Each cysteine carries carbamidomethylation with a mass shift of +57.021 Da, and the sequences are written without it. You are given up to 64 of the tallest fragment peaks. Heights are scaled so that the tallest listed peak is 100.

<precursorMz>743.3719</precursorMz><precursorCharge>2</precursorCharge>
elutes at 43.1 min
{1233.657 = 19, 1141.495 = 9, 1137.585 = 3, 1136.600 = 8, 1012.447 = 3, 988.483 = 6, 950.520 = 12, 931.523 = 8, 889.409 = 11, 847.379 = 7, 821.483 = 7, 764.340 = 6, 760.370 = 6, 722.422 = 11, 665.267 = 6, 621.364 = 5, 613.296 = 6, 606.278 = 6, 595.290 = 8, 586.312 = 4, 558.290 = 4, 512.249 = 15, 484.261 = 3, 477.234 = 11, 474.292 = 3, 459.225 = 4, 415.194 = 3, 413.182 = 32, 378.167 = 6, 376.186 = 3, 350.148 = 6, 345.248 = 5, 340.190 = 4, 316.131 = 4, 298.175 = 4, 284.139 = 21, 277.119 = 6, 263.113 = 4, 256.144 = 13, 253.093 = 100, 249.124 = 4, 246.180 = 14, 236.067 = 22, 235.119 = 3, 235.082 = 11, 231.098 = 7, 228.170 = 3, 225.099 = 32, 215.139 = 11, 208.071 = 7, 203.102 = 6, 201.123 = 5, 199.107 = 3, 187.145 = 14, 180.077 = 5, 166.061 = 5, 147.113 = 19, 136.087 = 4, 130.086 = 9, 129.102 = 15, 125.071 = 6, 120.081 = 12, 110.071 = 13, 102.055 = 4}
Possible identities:
- DHPWEVTFEVVK	0.99
Calculated monoisotopic mass: 1484.7300 Da | Precursor mass error: -0.5 ppm | Matched intensity: 74% | Bond coverage: 10 of 11
Marked peaks:
{1233.657 = 19 "y10", 1141.495 = 9 "b9", 1137.585 = 3 "unknown", 1136.600 = 8 "y9", 1012.447 = 3 "b8", 988.483 = 6 "unknown", 950.520 = 12 "y8", 931.523 = 8 "unknown", 889.409 = 11 "unknown", 847.379 = 7 "b7-H2O", 821.483 = 7 "y7", 764.340 = 6 "b6", 760.370 = 6 "internal PWEVTF", 722.422 = 11 "y6", 665.267 = 6 "b5", 621.364 = 5 "y5", 613.296 = 6 "internal PWEVT", 606.278 = 6 "unknown", 595.290 = 8 "unknown", 586.312 = 4 "unknown", 558.290 = 4 "unknown", 512.249 = 15 "internal PWEV", 484.261 = 3 "unknown", 477.234 = 11 "internal EVTF", 474.292 = 3 "y4", 459.225 = 4 "unknown", 415.194 = 3 "unknown", 413.182 = 32 "internal PWE", 378.167 = 6 "internal TFE", 376.186 = 3 "internal FEV", 350.148 = 6 "b3", 345.248 = 5 "y3", 340.190 = 4 "unknown", 316.131 = 4 "internal WE", 298.175 = 4 "unknown", 284.139 = 21 "internal PW", 277.119 = 6 "internal FE", 263.113 = 4 "unknown", 256.144 = 13 "internal PW-CO", 253.093 = 100 "b2", 249.124 = 4 "internal TF", 246.180 = 14 "y2", 236.067 = 22 "unknown", 235.119 = 3 "internal HP", 235.082 = 11 "b2-H2O", 231.098 = 7 "unknown", 228.170 = 3 "y2-H2O", 225.099 = 32 "a2", 215.139 = 11 "unknown", 208.071 = 7 "unknown", 203.102 = 6 "unknown", 201.123 = 5 "internal VT", 199.107 = 3 "unknown", 187.145 = 14 "unknown", 180.077 = 5 "unknown", 166.061 = 5 "unknown", 147.113 = 19 "y1", 136.087 = 4 "unknown", 130.086 = 9 "y1-NH3", 129.102 = 15 "y1-H2O", 125.071 = 6 "unknown", 120.081 = 12 "imm F", 110.071 = 13 "imm H", 102.055 = 4 "imm E"}

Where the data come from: Experimental condition: run type: standard. Dissociation method: HCD. Source: synthetic peptides.